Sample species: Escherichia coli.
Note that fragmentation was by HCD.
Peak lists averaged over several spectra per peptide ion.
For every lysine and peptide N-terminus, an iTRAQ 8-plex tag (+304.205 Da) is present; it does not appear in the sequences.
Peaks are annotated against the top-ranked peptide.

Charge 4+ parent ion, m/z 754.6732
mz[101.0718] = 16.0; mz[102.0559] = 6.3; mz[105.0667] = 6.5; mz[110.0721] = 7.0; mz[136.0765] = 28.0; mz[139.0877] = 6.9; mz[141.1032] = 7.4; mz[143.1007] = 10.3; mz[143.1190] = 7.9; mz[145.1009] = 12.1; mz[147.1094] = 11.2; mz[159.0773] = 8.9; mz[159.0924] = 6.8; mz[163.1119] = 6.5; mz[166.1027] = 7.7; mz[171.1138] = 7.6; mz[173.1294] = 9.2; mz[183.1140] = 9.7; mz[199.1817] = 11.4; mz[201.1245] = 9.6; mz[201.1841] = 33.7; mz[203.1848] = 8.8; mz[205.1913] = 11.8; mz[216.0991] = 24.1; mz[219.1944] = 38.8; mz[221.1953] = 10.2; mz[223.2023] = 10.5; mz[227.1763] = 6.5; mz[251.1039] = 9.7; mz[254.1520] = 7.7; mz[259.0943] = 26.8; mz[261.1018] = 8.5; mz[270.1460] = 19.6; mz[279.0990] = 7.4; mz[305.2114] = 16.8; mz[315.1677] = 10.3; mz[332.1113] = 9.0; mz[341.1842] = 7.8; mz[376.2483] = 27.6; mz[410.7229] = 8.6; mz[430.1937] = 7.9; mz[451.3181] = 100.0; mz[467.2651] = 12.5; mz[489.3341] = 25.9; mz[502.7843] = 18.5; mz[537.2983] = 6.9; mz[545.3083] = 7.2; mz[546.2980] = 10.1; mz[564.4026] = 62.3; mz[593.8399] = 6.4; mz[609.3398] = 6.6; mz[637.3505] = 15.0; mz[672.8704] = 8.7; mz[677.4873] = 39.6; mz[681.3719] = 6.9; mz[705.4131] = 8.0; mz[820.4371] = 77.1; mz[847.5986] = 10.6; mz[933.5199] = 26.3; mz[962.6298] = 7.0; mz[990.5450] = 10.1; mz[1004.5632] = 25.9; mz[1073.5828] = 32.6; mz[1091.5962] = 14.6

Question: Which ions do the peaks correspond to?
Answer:
m/z 451.3181: y1 +K
m/z 564.4026: y2 +L
m/z 677.4873: y3 +I
m/z 847.5986: y5 +GI
m/z 962.6298: y6 +D
m/z 376.2483: b1 +A
m/z 489.3341: b2 +I
m/z 705.4131: b4 +TD
m/z 820.4371: b5 +D
m/z 933.5199: b6 +I
m/z 1004.5632: b7 +A
m/z 1091.5962: b8 +S
m/z 1073.5828: b8-H2O
m/z 143.1190: internal AV-CO
m/z 159.0773: internal AS
m/z 171.1138: internal AV
m/z 173.1294: internal SL-CO
m/z 183.1140: internal SL-H2O
m/z 199.1817: internal II-CO
m/z 201.1245: internal SL
m/z 216.0991: internal SQ
m/z 227.1763: internal II
m/z 251.1039: internal DY-CO
m/z 279.0990: internal DY
m/z 315.1677: internal VSQ
m/z 332.1113: internal TDD
m/z 430.1937: internal SQVD
m/z 101.0718: Imm-Q
m/z 136.0765: Imm-Y
m/z 305.2114: intact tag

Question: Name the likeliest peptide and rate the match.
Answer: AITDDIASLSAVSQVDYDGIILK
Conf.: 0.99
Alternatives: none in contention

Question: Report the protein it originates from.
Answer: Protein HemX (hemX, P09127), residues 183 to 205.

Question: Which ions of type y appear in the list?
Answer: y1, y2, y3, y5 and y6.

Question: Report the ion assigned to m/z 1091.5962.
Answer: At m/z 1091.5962: b8, corresponding to the first 8 residues (AITDDIAS), charge 1+.